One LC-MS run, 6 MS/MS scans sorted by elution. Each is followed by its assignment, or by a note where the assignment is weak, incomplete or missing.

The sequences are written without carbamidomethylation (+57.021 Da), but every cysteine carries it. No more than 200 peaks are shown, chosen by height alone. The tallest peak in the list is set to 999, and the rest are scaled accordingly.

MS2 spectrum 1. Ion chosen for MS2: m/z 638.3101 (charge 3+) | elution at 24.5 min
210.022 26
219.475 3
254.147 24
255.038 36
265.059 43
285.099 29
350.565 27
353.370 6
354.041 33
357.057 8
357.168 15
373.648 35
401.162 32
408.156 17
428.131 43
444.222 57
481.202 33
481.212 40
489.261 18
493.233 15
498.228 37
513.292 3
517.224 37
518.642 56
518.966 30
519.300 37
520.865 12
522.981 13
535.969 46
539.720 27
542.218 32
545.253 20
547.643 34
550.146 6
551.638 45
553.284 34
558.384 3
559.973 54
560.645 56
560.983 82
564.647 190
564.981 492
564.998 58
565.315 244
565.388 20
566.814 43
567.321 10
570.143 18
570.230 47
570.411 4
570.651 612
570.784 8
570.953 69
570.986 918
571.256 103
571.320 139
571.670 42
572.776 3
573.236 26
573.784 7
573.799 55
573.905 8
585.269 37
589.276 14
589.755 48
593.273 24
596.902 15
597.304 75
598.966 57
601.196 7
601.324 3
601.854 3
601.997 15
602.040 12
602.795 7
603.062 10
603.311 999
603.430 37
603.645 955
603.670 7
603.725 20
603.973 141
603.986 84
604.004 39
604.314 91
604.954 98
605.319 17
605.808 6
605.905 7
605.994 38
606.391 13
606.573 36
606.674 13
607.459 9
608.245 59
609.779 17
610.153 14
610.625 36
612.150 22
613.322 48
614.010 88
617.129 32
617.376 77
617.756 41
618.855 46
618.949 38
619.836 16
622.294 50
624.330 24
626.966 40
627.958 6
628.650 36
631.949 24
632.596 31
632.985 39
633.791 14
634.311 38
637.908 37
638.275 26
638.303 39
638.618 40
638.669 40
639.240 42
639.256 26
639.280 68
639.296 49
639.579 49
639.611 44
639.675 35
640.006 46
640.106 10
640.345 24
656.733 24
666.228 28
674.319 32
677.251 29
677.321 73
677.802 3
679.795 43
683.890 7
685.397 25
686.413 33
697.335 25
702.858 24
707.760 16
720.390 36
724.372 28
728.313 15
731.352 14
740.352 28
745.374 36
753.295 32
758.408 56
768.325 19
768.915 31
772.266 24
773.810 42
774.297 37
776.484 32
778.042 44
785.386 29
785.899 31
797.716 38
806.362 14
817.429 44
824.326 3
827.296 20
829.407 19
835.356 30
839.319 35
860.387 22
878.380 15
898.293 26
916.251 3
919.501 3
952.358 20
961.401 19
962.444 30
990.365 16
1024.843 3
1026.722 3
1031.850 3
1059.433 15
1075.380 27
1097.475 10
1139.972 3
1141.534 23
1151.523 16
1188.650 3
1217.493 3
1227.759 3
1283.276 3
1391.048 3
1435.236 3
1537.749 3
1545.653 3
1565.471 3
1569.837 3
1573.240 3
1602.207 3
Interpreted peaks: nothing assigned
Top candidate: unidentified

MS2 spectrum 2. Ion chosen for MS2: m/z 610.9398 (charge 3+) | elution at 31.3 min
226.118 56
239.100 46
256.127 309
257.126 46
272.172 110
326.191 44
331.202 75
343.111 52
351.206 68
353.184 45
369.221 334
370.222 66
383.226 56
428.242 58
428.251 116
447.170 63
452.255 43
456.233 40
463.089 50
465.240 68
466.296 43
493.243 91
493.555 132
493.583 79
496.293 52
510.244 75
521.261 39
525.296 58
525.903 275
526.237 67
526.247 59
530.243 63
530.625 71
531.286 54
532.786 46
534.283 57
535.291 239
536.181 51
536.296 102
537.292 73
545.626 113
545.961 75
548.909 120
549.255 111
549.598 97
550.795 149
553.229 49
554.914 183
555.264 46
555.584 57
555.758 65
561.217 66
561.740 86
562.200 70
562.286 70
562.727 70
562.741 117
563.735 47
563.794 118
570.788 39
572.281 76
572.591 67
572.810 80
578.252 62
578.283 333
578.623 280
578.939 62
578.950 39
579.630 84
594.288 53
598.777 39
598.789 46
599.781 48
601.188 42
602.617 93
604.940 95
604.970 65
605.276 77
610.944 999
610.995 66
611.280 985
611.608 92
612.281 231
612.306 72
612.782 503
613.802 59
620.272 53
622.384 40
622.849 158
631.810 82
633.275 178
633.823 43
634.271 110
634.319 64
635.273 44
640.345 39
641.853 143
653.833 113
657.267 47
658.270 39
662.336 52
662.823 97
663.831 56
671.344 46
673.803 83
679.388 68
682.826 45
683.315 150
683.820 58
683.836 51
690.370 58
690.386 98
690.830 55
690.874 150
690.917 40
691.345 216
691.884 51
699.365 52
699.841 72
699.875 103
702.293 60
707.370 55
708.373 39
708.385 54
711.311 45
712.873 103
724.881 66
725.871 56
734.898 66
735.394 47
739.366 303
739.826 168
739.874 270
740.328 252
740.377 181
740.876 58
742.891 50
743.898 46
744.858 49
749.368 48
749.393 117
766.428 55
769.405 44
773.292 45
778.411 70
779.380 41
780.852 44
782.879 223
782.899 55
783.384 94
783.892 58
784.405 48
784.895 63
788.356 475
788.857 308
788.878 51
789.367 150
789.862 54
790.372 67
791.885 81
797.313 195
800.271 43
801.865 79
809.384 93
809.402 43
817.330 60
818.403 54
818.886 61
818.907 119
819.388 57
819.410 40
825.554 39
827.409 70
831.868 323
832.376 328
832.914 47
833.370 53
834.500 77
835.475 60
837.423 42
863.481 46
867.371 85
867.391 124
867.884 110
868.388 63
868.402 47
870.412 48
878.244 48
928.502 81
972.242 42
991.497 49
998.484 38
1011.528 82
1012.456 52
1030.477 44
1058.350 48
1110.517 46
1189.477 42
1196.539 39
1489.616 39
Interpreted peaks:
- b3+, 256.127
- b4+, 353.184
- y15+++, 525.903
- y15+++ iso1, 526.237
- y16+++, 554.914
- p-H3PO4+++, 578.283
- p-H3PO4+++ iso1, 578.623
- p-H2O+++, 604.940
- p-H2O+++ iso1, 605.276
- p+++, 610.944
- p+++ iso1, 611.280
- y12++, 613.802
- y14-H3PO4++, 690.830
- y15-H3PO4++, 739.366
- y14++, 739.826
- y15-H3PO4++ iso1, 739.874
- y14++ iso1, 740.328
- y15-H3PO4++ iso2, 740.377
- y15-H3PO4++ iso3, 740.876
- y16-H3PO4++, 782.879
- y16-H3PO4++ iso1, 783.384
- y16-H3PO4++ iso2, 783.892
- y15++, 788.356
- y15++ iso1, 788.857
- y16++, 831.868
- y16++ iso1, 832.376
Top candidate: APSPT(+79.97)AEQPPGGGDSARR, very weak; alternatively APSPTAEQPPGGGDS(+79.97)ARR, very weak

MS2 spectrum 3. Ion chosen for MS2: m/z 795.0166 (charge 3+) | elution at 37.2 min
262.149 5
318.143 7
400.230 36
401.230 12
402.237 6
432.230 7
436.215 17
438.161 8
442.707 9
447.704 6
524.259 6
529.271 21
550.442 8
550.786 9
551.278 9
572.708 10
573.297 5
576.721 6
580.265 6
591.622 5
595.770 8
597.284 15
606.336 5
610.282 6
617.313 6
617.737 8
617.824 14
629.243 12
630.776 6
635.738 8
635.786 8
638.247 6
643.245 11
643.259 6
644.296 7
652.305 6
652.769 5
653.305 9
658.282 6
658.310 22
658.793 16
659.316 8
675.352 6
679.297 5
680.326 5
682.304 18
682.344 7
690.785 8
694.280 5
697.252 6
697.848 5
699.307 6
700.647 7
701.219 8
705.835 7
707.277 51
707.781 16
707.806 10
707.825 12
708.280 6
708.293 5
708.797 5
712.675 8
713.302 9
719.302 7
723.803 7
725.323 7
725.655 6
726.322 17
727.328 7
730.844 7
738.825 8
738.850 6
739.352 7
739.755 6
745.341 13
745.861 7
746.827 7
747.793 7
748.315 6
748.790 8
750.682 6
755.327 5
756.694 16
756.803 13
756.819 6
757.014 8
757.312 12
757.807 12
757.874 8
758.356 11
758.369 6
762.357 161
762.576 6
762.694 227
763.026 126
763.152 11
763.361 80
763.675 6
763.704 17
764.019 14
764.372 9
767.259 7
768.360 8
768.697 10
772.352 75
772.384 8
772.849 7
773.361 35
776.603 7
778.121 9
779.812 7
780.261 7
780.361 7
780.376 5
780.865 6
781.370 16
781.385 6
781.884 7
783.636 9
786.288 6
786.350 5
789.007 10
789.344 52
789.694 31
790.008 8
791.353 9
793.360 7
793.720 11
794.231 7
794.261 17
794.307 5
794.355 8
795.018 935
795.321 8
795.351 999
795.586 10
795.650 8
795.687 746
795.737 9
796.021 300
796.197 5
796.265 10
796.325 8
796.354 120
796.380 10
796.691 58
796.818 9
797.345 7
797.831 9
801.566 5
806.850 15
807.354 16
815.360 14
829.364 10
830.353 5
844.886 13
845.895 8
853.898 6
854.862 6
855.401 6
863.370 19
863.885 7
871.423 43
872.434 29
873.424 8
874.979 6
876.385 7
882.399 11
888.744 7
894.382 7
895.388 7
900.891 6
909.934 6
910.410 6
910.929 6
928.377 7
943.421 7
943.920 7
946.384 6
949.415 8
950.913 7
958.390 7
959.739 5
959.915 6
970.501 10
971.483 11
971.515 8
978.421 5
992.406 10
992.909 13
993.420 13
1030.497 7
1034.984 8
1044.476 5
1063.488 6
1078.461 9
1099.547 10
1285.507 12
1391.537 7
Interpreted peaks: nothing assigned
Top candidate: none found

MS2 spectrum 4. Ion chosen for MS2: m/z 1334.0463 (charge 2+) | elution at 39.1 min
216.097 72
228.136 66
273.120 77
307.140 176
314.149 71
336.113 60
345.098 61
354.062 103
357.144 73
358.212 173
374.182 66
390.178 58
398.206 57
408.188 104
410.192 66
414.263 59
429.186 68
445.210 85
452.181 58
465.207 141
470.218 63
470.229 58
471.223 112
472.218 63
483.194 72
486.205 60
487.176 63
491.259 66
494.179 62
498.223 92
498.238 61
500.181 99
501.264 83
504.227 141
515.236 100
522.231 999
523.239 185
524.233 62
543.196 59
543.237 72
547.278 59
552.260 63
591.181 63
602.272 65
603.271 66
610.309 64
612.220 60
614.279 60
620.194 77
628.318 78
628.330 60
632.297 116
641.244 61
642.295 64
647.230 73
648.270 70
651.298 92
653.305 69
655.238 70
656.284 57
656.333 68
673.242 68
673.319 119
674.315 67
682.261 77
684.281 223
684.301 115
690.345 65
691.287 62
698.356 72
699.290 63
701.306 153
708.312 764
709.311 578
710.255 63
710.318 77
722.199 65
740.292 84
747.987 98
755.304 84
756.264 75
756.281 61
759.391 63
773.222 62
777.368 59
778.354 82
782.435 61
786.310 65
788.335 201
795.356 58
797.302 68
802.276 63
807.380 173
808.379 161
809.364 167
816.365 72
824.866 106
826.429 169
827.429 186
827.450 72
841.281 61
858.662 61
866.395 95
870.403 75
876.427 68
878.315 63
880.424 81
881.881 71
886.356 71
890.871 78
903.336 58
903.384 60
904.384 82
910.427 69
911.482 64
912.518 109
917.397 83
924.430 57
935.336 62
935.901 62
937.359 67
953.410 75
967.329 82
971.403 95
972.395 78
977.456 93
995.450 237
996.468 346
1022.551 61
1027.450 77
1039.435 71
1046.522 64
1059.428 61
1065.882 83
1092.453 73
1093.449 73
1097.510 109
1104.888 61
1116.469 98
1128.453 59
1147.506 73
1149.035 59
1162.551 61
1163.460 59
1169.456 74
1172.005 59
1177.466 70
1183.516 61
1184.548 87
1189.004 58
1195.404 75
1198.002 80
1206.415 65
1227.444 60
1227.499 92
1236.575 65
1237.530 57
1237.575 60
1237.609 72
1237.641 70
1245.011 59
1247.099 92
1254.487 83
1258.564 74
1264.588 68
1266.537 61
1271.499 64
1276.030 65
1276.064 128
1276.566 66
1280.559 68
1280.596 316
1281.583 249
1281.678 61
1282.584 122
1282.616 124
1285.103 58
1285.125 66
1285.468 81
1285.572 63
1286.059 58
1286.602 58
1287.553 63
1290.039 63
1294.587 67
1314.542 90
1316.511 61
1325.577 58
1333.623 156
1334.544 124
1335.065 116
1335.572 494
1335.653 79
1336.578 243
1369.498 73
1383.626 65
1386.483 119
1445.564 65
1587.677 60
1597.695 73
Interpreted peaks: nothing assigned
Top candidate: unassigned

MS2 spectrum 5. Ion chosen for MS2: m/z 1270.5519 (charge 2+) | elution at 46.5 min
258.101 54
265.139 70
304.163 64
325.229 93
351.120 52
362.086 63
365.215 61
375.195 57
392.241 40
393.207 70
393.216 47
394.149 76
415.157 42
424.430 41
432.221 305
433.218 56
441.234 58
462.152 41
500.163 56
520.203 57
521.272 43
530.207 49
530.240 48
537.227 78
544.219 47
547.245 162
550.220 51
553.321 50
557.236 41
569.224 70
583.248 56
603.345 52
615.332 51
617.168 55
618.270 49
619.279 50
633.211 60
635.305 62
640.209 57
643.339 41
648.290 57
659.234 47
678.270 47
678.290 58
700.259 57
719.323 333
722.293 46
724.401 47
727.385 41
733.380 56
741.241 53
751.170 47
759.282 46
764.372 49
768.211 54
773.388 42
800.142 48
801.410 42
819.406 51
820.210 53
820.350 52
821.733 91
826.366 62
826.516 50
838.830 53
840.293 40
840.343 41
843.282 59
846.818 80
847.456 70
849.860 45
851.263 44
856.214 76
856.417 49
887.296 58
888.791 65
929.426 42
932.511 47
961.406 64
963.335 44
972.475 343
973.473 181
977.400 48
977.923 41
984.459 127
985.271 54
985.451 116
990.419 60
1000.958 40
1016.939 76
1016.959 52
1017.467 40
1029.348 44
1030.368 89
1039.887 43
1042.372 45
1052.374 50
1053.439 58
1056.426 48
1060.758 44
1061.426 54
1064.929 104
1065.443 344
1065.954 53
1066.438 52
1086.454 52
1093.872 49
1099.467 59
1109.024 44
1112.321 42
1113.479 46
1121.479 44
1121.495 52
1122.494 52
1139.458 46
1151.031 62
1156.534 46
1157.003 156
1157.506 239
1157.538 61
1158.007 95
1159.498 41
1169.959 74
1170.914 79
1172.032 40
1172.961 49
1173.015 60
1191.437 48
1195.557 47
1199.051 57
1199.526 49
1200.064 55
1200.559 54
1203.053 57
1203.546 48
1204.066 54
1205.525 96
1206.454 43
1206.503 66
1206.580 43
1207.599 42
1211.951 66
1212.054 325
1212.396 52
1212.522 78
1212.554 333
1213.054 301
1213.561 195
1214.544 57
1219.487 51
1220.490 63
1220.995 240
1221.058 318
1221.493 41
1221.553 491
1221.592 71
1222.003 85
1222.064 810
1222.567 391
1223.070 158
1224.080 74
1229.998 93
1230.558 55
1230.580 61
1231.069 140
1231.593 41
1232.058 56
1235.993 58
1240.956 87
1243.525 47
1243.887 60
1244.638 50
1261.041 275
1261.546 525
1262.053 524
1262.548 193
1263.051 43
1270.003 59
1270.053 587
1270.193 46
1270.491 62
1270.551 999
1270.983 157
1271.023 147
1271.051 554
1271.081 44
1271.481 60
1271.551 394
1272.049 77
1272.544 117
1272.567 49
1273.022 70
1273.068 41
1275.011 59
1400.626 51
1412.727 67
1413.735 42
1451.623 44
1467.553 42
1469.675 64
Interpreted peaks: nothing assigned
Top candidate: not identified

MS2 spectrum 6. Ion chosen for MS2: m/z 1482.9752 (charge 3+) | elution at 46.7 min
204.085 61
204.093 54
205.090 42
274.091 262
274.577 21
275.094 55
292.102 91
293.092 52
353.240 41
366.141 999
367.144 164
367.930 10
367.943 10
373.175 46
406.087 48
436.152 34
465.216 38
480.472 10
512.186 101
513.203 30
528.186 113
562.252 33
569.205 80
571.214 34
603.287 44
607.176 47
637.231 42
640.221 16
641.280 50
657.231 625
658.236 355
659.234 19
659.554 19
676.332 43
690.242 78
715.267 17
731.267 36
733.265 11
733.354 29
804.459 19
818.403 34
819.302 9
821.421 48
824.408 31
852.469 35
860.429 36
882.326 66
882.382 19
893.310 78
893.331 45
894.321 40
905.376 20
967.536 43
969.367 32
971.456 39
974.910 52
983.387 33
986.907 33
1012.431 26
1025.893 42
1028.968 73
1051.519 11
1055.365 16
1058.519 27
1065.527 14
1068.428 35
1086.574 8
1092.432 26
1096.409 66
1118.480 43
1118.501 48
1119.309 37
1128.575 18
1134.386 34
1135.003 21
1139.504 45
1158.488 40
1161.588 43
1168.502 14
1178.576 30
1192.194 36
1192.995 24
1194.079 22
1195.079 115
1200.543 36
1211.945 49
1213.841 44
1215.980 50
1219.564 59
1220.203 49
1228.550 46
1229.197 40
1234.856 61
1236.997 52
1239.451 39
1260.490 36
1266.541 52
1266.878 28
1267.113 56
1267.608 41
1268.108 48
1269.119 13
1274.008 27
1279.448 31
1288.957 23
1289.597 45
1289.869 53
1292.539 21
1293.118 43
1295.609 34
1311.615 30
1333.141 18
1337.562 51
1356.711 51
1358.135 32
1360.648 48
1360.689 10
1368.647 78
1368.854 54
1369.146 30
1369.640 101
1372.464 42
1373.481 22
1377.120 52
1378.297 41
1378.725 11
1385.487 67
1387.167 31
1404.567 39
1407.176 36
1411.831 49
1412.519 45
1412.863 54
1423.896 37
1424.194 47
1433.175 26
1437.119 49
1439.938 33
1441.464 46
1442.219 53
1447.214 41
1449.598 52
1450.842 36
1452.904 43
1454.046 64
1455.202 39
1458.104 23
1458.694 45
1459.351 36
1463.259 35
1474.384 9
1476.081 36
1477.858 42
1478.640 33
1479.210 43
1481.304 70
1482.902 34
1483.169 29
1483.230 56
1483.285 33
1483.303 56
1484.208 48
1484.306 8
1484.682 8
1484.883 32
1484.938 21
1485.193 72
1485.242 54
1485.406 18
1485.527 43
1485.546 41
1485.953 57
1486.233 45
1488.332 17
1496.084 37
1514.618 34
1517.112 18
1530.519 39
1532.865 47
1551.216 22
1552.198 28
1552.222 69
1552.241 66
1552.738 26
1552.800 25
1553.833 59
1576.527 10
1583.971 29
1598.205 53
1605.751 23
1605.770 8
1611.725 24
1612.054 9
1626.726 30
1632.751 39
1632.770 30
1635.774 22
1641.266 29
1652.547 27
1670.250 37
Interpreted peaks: nothing assigned
Top candidate: none found

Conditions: Derived from Homo sapiens. The peptides result from digestion with trypsin. Measured on autoflex.